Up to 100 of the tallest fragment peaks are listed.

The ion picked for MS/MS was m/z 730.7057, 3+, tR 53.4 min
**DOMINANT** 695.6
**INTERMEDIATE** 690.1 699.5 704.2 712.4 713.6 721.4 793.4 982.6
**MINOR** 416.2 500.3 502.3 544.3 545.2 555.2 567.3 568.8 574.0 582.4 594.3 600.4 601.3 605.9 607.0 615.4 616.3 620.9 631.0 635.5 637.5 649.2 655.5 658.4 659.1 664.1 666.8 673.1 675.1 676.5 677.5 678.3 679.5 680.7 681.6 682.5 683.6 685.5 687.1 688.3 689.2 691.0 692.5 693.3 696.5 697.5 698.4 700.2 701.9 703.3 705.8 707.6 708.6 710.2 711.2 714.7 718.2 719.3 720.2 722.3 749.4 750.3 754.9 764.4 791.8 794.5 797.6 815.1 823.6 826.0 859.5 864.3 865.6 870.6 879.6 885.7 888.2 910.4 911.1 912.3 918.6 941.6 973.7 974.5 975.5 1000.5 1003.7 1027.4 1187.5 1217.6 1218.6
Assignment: LLQNKPVPIC(cam)YDGFEPSGR, probability 0.99
Theoretical neutral mass: 2189.0939 Da
Identified fragments:
mz,ion
416.2,y4+
545.2,y5+
664.1,b11++
699.5,y12++
712.4,b12-H2O++
721.4,b12++
749.4,y7+
750.3,y7+ isotope
793.4,b7+
794.5,b7+ isotope
864.3,y8+
888.2,b15++
982.6,y17++
1003.7,b9+
1027.4,y9+
1187.5,y10+

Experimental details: The peptides come from proteins digested with trypsin. These are CID spectra. The fragment scans are low resolution (about ±0.5 m/z).